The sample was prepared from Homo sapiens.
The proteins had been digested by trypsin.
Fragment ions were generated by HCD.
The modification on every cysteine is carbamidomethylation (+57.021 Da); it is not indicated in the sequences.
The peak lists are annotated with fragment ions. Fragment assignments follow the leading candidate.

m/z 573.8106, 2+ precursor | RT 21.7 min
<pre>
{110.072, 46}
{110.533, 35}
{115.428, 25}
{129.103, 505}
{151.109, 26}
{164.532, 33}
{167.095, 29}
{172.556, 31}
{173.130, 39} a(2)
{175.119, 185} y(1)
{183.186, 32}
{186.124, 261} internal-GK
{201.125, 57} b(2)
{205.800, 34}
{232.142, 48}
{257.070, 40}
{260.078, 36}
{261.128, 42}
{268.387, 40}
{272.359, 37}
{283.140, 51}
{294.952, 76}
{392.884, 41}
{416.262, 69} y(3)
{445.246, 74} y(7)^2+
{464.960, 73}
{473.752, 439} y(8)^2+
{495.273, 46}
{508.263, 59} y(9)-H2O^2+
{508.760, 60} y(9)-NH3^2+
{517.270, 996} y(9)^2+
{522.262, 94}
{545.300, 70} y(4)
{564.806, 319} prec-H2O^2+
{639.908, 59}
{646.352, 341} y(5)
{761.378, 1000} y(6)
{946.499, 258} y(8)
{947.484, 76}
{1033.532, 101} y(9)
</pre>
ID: LSGKDTEQIR
Match confidence: very high, 99%
Not ruled out: -
Modifications: none; Chemical formula: C47H83N15O18; Precursor mass error: +2.3 ppm; Intensity explained: 74%; Bond coverage: 8 of 9; Source protein: Suppressor of fused homolog (SUFU, Q9UMX1); Protein positions: 300-309; Protein's organism: Homo sapiens